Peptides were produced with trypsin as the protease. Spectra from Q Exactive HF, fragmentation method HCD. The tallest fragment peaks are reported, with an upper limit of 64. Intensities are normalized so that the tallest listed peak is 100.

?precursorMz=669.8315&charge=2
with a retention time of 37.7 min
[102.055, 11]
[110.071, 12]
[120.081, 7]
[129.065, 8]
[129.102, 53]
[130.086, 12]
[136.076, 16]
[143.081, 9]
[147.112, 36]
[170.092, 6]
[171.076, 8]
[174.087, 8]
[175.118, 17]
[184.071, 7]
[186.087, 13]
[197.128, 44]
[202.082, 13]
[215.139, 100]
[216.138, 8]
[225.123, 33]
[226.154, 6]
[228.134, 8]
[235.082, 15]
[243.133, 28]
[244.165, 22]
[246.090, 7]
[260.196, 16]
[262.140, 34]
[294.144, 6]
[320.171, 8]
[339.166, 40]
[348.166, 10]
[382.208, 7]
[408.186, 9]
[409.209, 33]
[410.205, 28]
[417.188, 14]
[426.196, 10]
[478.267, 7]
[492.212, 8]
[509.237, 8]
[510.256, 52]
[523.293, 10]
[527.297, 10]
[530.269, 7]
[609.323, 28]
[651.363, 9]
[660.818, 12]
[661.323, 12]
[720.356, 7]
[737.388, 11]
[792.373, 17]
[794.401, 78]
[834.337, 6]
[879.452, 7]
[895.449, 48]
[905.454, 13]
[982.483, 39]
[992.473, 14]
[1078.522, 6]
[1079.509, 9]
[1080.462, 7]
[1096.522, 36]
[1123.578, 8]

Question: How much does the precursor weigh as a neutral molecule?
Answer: Multiplying (m/z − 1.00728) by 2 gives a neutral mass of 1337.648 Da.

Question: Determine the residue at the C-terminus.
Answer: K, that is, lysine.

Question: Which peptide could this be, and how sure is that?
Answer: ELNSTGQVTFDK
Conf.: 0.99

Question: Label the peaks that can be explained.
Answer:
102.055	a1+
120.081	imm. F
129.102	y1-H2O+
130.086	y1-NH3+
147.112	y1+
174.087	int. NS-CO
184.071	int. NS-H2O
186.087	int. GQ
202.082	int. NS
215.139	a2+
225.123	b2-H2O+
228.134	int. LN
243.133	b2+
262.140	y2+
339.166	b3-H2O+
409.209	y3+
426.196	b4-H2O+
510.256	y4+
609.323	y5+
660.818	prec-H2O++
661.323	prec-H2O++ isotope
720.356	y6-NH3+
737.388	y6+
794.401	y7+
895.449	y8+
982.483	y9+
1078.522	y10-H2O+
1079.509	y10-NH3+
1096.522	y10+

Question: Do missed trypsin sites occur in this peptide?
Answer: None were missed.